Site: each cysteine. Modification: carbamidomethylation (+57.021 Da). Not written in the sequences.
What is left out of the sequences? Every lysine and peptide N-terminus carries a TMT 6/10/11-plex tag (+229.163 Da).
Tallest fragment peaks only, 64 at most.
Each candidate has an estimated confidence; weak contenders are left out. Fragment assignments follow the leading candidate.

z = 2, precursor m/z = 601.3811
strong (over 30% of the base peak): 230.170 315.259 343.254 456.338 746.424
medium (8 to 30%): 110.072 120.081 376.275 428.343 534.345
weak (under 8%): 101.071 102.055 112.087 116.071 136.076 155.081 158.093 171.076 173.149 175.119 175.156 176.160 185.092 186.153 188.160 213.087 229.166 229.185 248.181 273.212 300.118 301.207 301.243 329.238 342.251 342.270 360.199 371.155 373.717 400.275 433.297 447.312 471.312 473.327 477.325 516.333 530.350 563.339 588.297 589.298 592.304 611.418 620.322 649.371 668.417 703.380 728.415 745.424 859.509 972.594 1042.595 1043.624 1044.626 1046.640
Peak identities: internal PD-28 (185.092) | internal PD (213.087) | intact tag (230.170) | internal PDS (300.118) | a1 (315.259) | b1 (343.254) | internal PDSA (371.155) | y5(2+) (373.717) | y1 (376.275) | a2 (428.343) | y2 (447.312) | b2 (456.338) | y3-18 (516.333) | y3 (534.345) | y4 (649.371) | b4 (668.417) | y5-18 (728.415) | y5 (746.424) | y6 (859.509)
Suggested sequence: LIPDSAK [99%]
Molecular formula: C49[13C]8H98N10[15N]2O15; Calculated monoisotopic mass: 1200.7484 Da; Precursor error: -0.6 ppm; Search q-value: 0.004; Peptide ends: one end was not made by the enzyme; Residues the ladder does not order: none

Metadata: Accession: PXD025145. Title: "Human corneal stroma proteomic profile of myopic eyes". This one is from Homo sapiens. Sample conditions: run type: fraction series; material: corneal stroma tissue (surgical lenticule); clinical group: myopia; tmt channels: low myopia (3 pools) and high myopia (3 pools); fraction: fraction 8. Digestion of the proteins employed trypsin. Mass spectrometer: Q Exactive. Fragmentation method: HCD.